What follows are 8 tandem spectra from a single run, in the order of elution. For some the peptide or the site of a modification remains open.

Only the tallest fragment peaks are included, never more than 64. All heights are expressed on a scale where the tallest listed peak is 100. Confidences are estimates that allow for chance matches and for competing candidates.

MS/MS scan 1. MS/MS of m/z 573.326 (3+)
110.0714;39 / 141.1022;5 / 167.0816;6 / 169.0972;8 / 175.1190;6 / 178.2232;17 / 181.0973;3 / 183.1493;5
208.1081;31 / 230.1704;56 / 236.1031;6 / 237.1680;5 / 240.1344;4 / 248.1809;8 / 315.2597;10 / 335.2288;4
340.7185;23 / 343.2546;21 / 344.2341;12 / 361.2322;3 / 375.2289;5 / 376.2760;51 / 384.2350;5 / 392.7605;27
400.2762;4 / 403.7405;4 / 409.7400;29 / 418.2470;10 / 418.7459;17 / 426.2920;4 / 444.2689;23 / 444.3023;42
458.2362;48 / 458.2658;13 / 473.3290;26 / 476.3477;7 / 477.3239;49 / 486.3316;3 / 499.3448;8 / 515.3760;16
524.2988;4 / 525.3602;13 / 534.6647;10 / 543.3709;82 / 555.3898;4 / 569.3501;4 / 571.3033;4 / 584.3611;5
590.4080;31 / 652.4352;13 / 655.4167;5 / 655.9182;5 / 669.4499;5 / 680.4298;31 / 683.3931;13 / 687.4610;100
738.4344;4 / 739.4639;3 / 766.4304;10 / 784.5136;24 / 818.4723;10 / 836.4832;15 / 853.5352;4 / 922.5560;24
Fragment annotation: y1 +K[+229.1629] (376.2760); y2 +T (477.3239); y3 +L (590.4080); y4 +P (687.4610); y4²⁺ (344.2341); y5 +P (784.5136); y5²⁺ (392.7605); b1 +[+229.1629]-I (343.2546); b2 +T (444.3023); b3 +V (543.3709); b4 +H (680.4298); b4²⁺ (340.7185); b5²⁺ +S (384.2350); y4-H2O (669.4499); y4-H2O²⁺ (335.2288); y6-H3PO4 (853.5352); b2-H2O (426.2920); b3-H2O (525.3602); b5-H2O²⁺ (375.2289); b6-H3PO4 (836.4832); b6-H3PO4²⁺ (418.7459); a1 (315.2597); a3 (515.3760); a4 (652.4352); imm H (110.0714); whole tag (230.1704)
Rank 1: [+229.1629]-ITVHSS[+79.9663]PPLTK[+229.1629]
Match probability: 85%
Other contenders: [+229.1629]-ITVHS[+79.9663]SPPLTK[+229.1629] [10%]
Positional isomers that this scan does not fully resolve.
Monoisotopic mass: 1716.9581 Da; Bonds covered: 10 of 10; Source protein: Probable JmjC domain-containing histone demethylation protein 2C (Jmjd1c, Q69ZK6); Precursor neutral mass: 1716.956 Da

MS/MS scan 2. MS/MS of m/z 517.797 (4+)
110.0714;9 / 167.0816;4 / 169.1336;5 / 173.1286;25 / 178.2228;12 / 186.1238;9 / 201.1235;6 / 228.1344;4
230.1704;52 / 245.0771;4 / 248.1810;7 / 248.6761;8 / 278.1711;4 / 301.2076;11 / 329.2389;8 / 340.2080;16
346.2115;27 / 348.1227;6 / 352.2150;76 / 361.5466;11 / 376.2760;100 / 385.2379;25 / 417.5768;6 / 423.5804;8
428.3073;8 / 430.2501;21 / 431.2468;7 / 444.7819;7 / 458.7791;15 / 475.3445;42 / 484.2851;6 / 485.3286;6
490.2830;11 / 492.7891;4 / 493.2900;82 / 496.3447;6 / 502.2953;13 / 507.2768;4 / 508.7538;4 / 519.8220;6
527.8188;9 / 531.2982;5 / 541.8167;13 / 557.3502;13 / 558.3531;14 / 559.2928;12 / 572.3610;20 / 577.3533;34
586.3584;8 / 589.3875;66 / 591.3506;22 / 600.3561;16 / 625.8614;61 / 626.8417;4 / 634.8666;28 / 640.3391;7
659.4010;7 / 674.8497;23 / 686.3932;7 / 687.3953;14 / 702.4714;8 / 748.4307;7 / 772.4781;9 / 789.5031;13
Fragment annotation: y1 +K[+229.1629] (376.2760); y2 +V (475.3445); y3 +N (589.3875); y4 +I (702.4714); y5 +S (789.5031); b1 +[+229.1629]-A (301.2076); b2 +E (430.2501); b3 +E (559.2928); b4²⁺ +K[+229.1629] (458.7791); b7²⁺ +S[+79.9663]PV (640.3391); y3-NH3 (572.3610); y5-NH3 (772.4781); b5-H3PO4²⁺ (493.2900); b6-H3PO4²⁺ (541.8167); b7-H3PO4²⁺ (591.3506); b8-H3PO4²⁺ (634.8666); b8-H2O²⁺ (674.8497); b10-H3PO4²⁺ (748.4307); a3 (531.2982); int SI-CO (173.1286); int SI (201.1235); int IN (228.1344); whole tag (230.1704)
Rank 1: [+229.1629]-AEEK[+229.1629]S[+79.9663]PVSINVK[+229.1629]
Match probability: 99%
Monoisotopic mass: 2067.1586 Da; Bonds covered: 9 of 11; Source protein: Cyclin-L1 (Ccnl1, Q52KE7); Precursor neutral mass: 2067.159 Da

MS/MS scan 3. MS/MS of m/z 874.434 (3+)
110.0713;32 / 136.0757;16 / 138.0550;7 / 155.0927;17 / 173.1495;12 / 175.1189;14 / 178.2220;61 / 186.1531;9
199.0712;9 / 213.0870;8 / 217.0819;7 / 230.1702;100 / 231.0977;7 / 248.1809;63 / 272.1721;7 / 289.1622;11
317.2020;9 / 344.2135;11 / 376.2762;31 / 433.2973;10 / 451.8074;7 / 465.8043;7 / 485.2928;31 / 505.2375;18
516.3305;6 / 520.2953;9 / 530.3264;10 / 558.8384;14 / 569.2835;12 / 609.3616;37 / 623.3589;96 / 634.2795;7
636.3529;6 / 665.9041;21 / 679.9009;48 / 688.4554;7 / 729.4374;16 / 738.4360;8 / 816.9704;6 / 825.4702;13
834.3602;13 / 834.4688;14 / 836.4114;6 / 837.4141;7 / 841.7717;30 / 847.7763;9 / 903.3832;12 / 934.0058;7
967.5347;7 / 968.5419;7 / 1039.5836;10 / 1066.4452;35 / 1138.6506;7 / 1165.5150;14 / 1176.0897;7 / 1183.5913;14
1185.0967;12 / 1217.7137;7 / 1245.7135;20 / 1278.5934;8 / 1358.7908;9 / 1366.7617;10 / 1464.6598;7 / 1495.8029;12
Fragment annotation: y1 +R (175.1189); y2 +N (289.1622); y4 +SE (505.2375); y5 +E (634.2795); y7 +AE (834.3602); b4²⁺ (465.8043); b5²⁺ +E (530.3264); b6²⁺ +G (558.8384); b7 +E (1245.7135); b7²⁺ (623.3589); b8 +I (1358.7908); b8²⁺ (679.9009); b9²⁺ +V (729.4374); y8-H3PO4 (903.3832); y9-H3PO4 (1066.4452); y10-H3PO4 (1165.5150); y11-H3PO4 (1278.5934); y13-H3PO4 (1464.6598); a7 (1217.7137); precursor-H3PO4³⁺ (841.7717); imm Y (136.0757); whole tag (230.1702)
Rank 1: [+229.1629]-LK[+229.1629]TEEGEIVYS[+79.9663]AEESENR
Match probability: 99%
Monoisotopic mass: 2620.2675 Da; Bonds covered: 11 of 17; Source protein: Heterogeneous nuclear ribonucleoprotein L-like (Hnrnpll, Q921F4); Precursor neutral mass: 2620.280 Da

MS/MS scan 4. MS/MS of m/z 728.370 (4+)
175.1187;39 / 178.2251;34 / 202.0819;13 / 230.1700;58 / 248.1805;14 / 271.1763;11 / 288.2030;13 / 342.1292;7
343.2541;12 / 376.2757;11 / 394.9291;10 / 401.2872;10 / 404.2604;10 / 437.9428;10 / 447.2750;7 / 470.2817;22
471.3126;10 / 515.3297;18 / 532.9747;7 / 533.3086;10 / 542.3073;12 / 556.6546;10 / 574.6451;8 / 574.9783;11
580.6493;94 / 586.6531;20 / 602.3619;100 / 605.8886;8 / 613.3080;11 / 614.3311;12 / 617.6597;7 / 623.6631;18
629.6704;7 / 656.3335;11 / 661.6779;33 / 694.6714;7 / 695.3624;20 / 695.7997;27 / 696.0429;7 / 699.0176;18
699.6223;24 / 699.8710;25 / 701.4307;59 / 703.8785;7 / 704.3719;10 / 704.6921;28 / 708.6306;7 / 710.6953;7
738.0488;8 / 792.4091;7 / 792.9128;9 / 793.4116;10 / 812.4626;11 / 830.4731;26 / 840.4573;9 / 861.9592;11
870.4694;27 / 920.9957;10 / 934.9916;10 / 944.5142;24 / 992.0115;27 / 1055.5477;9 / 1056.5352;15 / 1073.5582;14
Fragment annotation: y1 +R (175.1187); y2 +L (288.2030); y3 +I (401.2872); y4 +N (515.3297); y5 +S (602.3619); y6 +V (701.4307); y7 +E (830.4731); y8 +N (944.5142); y9 +E (1073.5582); b1 +[+229.1629]-L (343.2541); b2 +Q (471.3126); b6²⁺ (605.8886); b6³⁺ (404.2604); b7³⁺ +E (447.2750); b11³⁺ (613.3080); y2-NH3 (271.1763); y7-H2O (812.4626); y9-H2O (1055.5477); y9-NH3 (1056.5352); b11-H3PO4²⁺ (870.4694); b12-H3PO4²⁺ (934.9916); b13-H3PO4²⁺ (992.0115); precursor-H3PO4⁴⁺ (703.8785); int SN (202.0819); whole tag (230.1700)
Rank 1: [+229.1629]-LQRPK[+229.1629]EES[+79.9663]SEDENEVSNILR
Match probability: 60%
Other contenders: [+229.1629]-LQRPK[+229.1629]EESS[+79.9663]EDENEVSNILR [40%]
Positional isomers that this scan does not fully resolve.
Source protein: OTU domain-containing protein 4 (Otud4, B2RRE7); Precursor neutral mass: 2909.451 Da

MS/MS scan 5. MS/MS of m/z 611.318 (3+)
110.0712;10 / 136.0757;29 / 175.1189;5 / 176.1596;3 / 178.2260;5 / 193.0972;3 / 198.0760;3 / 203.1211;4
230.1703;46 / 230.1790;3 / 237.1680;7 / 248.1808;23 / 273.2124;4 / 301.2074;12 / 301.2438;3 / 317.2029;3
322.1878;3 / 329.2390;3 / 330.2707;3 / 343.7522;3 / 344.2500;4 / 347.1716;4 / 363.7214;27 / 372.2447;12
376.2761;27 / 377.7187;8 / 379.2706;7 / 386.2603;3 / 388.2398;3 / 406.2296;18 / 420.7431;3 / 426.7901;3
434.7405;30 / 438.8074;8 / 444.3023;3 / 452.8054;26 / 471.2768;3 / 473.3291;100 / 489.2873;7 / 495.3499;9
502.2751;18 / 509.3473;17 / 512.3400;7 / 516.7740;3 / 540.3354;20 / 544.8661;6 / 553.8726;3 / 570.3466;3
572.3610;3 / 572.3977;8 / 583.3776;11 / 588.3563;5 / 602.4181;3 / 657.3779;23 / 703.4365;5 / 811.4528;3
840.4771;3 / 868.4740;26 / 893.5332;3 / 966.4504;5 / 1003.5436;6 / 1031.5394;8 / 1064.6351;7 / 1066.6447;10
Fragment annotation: y1 +K[+229.1629] (376.2761); y2 +P (473.3291); y2²⁺ (237.1680); y3 +V (572.3977); y4 +M (703.4365); b1 +[+229.1629]-A (301.2074); b2 +S (388.2398); b3 +T (489.2873); b4 +V (588.3563); b8 (966.4504); b3-H2O (471.2768); b4-H2O (570.3466); b5-H3PO4 (657.3779); b7-H3PO4 (811.4528); b8-H3PO4 (868.4740); b9-H3PO4 (1031.5394); a1 (273.2124); imm Y (136.0757); whole tag (230.1703)
Rank 1: [+229.1629]-ASTVS[+79.9663]PGGYMVPK[+229.1629]
Match probability: 99%
Monoisotopic mass: 1830.9357 Da; Bonds covered: 9 of 12; Source protein: Transcription factor Gibbin (Ahdc1, Q6PAL7); Precursor neutral mass: 1830.932 Da

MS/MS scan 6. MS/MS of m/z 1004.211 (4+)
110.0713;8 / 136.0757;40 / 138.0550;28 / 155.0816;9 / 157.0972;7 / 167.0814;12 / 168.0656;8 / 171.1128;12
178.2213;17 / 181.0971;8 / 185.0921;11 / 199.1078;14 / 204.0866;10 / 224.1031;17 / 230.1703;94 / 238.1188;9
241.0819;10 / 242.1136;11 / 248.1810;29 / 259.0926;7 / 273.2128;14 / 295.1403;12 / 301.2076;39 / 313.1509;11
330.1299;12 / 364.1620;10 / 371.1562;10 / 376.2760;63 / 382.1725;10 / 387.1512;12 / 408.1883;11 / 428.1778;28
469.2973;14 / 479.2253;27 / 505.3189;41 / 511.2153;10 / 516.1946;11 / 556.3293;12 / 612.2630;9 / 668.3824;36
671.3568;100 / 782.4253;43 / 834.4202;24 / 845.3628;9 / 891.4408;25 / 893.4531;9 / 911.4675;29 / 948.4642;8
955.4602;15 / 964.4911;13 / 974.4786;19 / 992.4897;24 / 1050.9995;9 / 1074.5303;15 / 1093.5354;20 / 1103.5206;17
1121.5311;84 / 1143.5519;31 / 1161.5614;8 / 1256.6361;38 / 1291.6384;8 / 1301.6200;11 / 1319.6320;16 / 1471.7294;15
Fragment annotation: y1 +K[+229.1629] (376.2760); y2 +E (505.3189); y3 +Y (668.3824); y4 +N (782.4253); y5 +E (911.4675); y6 +Y (1074.5303); b1 +[+229.1629]-A (301.2076); b3 +PA (469.2973); b4 +S (556.3293); b5 +D (671.3568); b6 +Y (834.4202); b7 +G (891.4408); b8 +T (992.4897); b9 +E (1121.5311); b11 +PT (1319.6320); y5-H2O (893.4531); y7-H3PO4 (1143.5519); y7-H2O²⁺ (612.2630); y8-H3PO4 (1256.6361); y10-H3PO4 (1471.7294); y17-H3PO4²⁺ (1050.9995); b8-H2O (974.4786); b9-H2O (1103.5206); b11-H2O (1301.6200); a1 (273.2128); a8 (964.4911); a9 (1093.5354); a11 (1291.6384); int GP (155.0816); int PS-CO (157.0972); int PS-H2O (167.0814); int PT-CO (171.1128); int PT-H2O (181.0971); int PS (185.0921); int PT (199.1078); int PSG-H2O (224.1031); int PSG (242.1136); int GPSA (313.1509); int PASD (371.1562); int PGGTD (428.1778); imm Y (136.0757); whole tag (230.1703)
Rank 1: [+229.1629]-APASDYGTEPTPSGPSAPGGTDTTSQLS[+79.9663]YENYEK[+229.1629]
Match probability: 90%
Other contenders: [+229.1629]-APASDYGTEPTPSGPSAPGGTDTTS[+79.9663]QLSYENYEK[+229.1629] [5%]
Positional isomers that this scan does not fully resolve.
Monoisotopic mass: 4012.8145 Da; Bonds covered: 15 of 33; Source protein: Kin of IRRE-like protein 1 (Kirrel1, Q80W68); Precursor neutral mass: 4012.815 Da

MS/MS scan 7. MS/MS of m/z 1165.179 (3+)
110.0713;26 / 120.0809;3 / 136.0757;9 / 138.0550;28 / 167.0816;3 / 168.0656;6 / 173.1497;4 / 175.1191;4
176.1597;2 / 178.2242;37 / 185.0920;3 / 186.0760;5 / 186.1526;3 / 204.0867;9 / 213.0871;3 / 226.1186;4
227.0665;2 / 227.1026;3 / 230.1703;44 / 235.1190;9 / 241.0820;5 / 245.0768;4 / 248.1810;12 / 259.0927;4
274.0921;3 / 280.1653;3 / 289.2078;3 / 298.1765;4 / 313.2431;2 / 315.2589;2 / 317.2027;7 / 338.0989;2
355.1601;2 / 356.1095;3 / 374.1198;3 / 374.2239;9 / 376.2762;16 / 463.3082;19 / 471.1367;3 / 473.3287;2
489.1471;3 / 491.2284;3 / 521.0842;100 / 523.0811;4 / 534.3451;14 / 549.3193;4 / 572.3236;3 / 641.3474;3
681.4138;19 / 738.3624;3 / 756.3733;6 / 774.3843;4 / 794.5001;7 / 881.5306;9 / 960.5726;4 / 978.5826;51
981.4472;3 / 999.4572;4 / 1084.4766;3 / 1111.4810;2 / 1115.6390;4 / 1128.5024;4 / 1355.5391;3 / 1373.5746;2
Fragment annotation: y1 +K[+229.1629] (376.2762); y2 +S (463.3082); y3 +A (534.3451); y4 +F (681.4138); y5 +L (794.5001); y6 +S (881.5306); y7 +P (978.5826); y8 +H (1115.6390); b1 +[+229.1629]-S (317.2027); b2 +G (374.2239); b4 +PT (572.3236); y7-H2O (960.5726); y8-H2O²⁺ (549.3193); b5-H3PO4 (641.3474); b6-H3PO4 (756.3733); b8-H3PO4 (999.4572); b9-H3PO4 (1128.5024); a1 (289.2078); int PSL-H2O (280.1653); int PSL (298.1765); int EED-H2O (356.1095); int EED (374.1198); int EEDD (489.1471); imm H (110.0713); imm F (120.0809); imm Y (136.0757); whole tag (230.1703)
Rank 1: [+229.1629]-SGPTS[+79.9663]DNEEEDDEEDGSYLHPSLFASK[+229.1629]
Match probability: 85%
Other contenders: [+229.1629]-SGPTSDNEEEDDEEDGS[+79.9663]YLHPSLFASK[+229.1629] [5%]; [+229.1629]-SGPTSDNEEEDDEEDGSY[+79.9663]LHPSLFASK[+229.1629] [5%]
Positional isomers that this scan does not fully resolve.
Monoisotopic mass: 3492.5136 Da; Bonds covered: 11 of 26; Source protein: Splicing factor, suppressor of white-apricot homolog (Sfswap, Q3USH5); Precursor neutral mass: 3492.515 Da

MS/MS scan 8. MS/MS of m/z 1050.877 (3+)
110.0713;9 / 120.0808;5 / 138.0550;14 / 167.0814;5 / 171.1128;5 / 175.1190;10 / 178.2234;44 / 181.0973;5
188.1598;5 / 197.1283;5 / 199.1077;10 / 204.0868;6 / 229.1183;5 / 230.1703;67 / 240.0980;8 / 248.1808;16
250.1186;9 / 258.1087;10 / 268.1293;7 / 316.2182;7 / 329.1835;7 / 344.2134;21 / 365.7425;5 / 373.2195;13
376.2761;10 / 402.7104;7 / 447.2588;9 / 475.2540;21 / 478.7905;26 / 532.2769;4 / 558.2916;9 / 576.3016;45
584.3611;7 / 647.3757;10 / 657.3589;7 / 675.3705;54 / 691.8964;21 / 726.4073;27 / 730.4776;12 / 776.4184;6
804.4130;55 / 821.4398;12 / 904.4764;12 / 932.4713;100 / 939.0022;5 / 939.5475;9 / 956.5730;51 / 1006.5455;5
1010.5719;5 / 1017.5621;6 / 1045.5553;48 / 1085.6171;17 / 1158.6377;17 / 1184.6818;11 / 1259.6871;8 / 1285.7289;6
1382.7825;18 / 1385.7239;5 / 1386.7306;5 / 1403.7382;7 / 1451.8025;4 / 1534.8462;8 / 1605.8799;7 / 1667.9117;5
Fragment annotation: y1 +R (175.1190); y3 +PT (373.2195); y4 +K[+229.1629] (730.4776); y4²⁺ (365.7425); y6 +PE (956.5730); y6²⁺ (478.7905); y7 +E (1085.6171); y8 +V (1184.6818); y9 +T (1285.7289); y10 +P (1382.7825); y10²⁺ (691.8964); b1 +[+229.1629]-N (344.2134); b2 +M (475.2540); b3 +T (576.3016); b4 +V (675.3705); b5 +E (804.4130); b6 +Q (932.4713); b7 +L (1045.5553); b8 +L (1158.6377); b9 +T (1259.6871); b11 +GS (1403.7382); y6-NH3 (939.5475); y11-H3PO4 (1451.8025); y11-H3PO4²⁺ (726.4073); b3-H2O (558.2916); b4-H2O (657.3589); b11-H2O (1385.7239); a1 (316.2182); a2 (447.2588); a4 (647.3757); a5 (776.4184); a6 (904.4764); a7 (1017.5621); int PT-CO (171.1128); int PT-H2O (181.0973); int PT (199.1077); int VE (229.1183); int EQ-H2O (240.0980); int EQ (258.1087); int PEK[+229.1629] (584.3611); whole tag (230.1703); b11-H2O+i (1386.7306)
Rank 1: [+229.1629]-NMTVEQLLTGSPTS[+79.9663]PTVEPEK[+229.1629]PTR
Match probability: 95%
Monoisotopic mass: 3149.6085 Da; Bonds covered: 18 of 23; Source protein: (E3-independent) E2 ubiquitin-conjugating enzyme UBE2O (Ube2o, Q6ZPJ3); Precursor neutral mass: 3149.609 Da

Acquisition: organism=Mus musculus. Phosphoproteomic comparison of IRE1 knockout mouse embryonic fibroblasts with knockout cells re-expressing HA-tagged IRE1, grown in 25 mM glucose medium. Biological replicates of both genotypes were TMT-labelled, pooled and analysed in a single multiplexed run after phosphopeptide enrichment. Proteins were cut into peptides with trypsin. Fragmentation was carried out by HCD, with Orbitrap Fusion Lumos as the instrument.